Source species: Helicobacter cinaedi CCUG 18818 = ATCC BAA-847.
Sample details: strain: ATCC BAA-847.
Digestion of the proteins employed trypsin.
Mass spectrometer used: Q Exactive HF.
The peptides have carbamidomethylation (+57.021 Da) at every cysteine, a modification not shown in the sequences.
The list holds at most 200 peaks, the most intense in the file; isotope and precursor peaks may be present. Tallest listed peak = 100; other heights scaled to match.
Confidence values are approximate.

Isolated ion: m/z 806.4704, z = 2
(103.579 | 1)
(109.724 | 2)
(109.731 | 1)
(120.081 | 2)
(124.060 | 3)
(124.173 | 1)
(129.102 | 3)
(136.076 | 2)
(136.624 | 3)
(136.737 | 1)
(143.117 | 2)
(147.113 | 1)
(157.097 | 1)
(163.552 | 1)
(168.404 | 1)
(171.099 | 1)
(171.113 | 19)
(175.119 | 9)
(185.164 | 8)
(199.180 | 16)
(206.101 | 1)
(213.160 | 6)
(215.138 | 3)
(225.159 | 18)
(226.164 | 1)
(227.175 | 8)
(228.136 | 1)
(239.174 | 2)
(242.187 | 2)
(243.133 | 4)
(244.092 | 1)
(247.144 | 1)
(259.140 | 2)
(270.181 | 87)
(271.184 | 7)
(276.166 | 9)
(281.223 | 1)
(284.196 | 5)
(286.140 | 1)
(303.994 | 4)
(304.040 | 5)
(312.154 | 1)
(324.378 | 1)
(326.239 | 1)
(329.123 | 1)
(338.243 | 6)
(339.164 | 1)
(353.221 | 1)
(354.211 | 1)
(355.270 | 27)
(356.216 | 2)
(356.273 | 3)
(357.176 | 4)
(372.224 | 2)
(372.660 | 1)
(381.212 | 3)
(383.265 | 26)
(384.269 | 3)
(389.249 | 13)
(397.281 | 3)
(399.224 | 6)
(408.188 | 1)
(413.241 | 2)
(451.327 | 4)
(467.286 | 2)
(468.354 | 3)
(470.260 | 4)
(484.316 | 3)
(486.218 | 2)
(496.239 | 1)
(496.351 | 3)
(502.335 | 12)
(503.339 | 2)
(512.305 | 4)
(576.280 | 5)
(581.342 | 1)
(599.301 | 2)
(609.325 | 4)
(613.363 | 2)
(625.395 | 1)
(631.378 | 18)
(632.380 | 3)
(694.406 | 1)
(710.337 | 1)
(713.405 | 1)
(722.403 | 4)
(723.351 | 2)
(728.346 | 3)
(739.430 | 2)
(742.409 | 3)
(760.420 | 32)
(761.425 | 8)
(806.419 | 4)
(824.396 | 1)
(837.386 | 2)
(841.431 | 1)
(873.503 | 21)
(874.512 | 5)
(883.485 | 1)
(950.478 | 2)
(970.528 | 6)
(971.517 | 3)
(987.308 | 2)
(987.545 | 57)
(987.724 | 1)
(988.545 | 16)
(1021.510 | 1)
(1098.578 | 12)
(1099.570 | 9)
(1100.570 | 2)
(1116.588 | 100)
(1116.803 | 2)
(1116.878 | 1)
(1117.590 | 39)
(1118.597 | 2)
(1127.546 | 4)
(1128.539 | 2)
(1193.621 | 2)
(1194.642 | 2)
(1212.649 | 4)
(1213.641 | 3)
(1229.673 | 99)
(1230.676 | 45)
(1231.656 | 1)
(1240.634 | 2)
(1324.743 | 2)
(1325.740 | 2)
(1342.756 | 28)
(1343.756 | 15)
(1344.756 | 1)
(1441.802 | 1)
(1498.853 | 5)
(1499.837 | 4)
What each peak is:
mz,ion
175.119,y1
276.166,y2
389.249,y3
502.335,y4
631.378,y5
760.420,y6
873.503,y7
987.545,y8
1116.588,y9
1229.673,y10
1342.756,y11
1498.853,y13
171.113,b2
270.181,b3
383.265,b4
496.351,b5
625.395,b6
739.430,b7
259.140,y2-NH3
372.224,y3-NH3
613.363,y5-H2O
742.409,y6-H2O
970.528,y8-NH3
1098.578,y9-H2O
1212.649,y10-NH3
1324.743,y11-H2O
1325.740,y11-NH3
722.403,b7-NH3
143.117,a2
242.187,a3
355.270,a4
468.354,a5
129.102,int GV-CO
157.097,int GV
185.164,int VI-CO
199.180,int II-CO
213.160,int VI
215.138,int LT
227.175,int II
228.136,int NL
243.133,int IE
244.092,int EN
339.164,int IEN-H2O
356.216,int IIE
357.176,int IEN
470.260,int IIEN
486.218,int ENLE
271.184,b3 isotope
356.273,a4 isotope
384.269,b4 isotope
503.339,y4 isotope
632.380,y5 isotope
761.425,y6 isotope
874.512,y7 isotope
988.545,y8 isotope
1117.590,y9 isotope
1118.597,y9 2nd isotope
1213.641,y10-NH3 isotope
1230.676,y10 isotope
1343.756,y11 isotope
1344.756,y11 2nd isotope
Candidates, best first:
* IGVIIENLEEILTR | 99%
Elemental formula: C72H126N18O23
Calculated mass: 1610.9243 Da
Precursor mass error: +1.2 ppm
Intensity explained: 83%
Cleavages seen: 13 of 13
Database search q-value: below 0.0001
From protein: FHA domain-containing protein (HCBAA847_1433, A0AAI8MN42)
Measured neutral mass: 1610.926 Da
Order not fixed by the main ion series: none
Another precursor seems to contribute: YCLMDTIGCGLLALNFPACTK (3+, m/z 806.72): y1 147.113, y3 408.188, y5 576.280, y6 723.351, y7 837.386, y8 950.478, y9 1021.510